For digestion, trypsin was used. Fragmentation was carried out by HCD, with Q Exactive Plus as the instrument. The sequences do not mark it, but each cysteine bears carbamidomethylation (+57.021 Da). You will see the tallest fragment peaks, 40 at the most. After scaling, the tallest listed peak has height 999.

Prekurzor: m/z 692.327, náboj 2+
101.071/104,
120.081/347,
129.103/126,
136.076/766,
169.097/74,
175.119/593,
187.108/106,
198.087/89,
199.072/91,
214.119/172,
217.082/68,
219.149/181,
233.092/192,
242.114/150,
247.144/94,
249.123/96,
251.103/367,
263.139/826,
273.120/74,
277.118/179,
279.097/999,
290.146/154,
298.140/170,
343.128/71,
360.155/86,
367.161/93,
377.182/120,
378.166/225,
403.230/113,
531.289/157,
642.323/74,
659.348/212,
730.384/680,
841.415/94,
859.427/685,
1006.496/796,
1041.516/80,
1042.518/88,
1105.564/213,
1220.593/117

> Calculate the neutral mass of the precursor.
1382.639 Da, i.e. (m/z − 1.00728) × 2.

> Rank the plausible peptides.
#1 YDVFEAQQIDR 99%

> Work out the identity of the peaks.
b2 at 279.097, y8 at 1006.496, imm. Y at 136.076, y7 at 859.427, y6 at 730.384, y1 at 175.119, a2 at 251.103, imm. F at 120.081, b3 at 378.166, y9 at 1105.564, y5 at 659.348, internal-VF-CO at 219.149, internal-FE at 277.118, y4 at 531.289, y2 at 290.146, y10 at 1220.593, y3 at 403.230, imm. Q at 101.071, internal-FE-CO at 249.123, y7-H2O at 841.415, internal-VF at 247.144, b3-H2O at 360.155, y2-NH3 at 273.120, y5-NH3 at 642.323

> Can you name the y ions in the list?
y1, y2, y3, y4, y5, y6, y7, y8, y9 and y10.